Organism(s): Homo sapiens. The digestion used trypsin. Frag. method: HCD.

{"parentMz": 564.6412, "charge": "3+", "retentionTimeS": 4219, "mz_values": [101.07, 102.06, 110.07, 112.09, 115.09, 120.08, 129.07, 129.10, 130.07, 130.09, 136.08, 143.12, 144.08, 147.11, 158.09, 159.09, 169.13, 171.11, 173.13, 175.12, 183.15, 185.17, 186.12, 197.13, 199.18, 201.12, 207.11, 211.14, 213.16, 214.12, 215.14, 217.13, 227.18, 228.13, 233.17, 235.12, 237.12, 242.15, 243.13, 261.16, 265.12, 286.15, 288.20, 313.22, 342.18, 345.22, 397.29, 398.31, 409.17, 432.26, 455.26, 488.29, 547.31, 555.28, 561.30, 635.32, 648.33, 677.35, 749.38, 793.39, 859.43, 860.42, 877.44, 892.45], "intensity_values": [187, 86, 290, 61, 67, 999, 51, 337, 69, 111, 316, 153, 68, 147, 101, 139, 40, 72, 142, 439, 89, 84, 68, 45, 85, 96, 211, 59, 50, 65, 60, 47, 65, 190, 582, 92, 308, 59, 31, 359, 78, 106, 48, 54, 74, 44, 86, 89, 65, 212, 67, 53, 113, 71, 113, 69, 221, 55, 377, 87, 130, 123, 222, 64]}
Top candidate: LFIGGLNVQTSESGLR selected as M+1 [80%]; alternatively LFIGGLN[Deamidated]VQTSESGLR [5%]
Either deamidation, or the instrument picked a heavier isotope.
Protein match: Heterogeneous nuclear ribonucleoprotein A0 (HNRNPA0, Q13151)
Peak labels (top candidate):
- y1, 175.12
- y2, 288.20
- y3, 345.22
- y4, 432.26
- y5, 561.30
- y6, 648.33
- y7, 749.38
- y8, 877.44
- b2, 261.16
- b5, 488.29
- y1-NH3, 158.09
- y8-H2O, 859.43
- y8-NH3, 860.42
- a2, 233.17
- int. IG-CO, 143.12
- int. IG, 171.11
- int. NV-CO, 186.12
- int. NV, 214.12
- int. LN, 228.13
- int. NVQ, 342.18
- int. LNVQ, 455.26
- imm Q, 101.07
- imm E, 102.06
- imm R-NH3, 112.09
- imm F, 120.08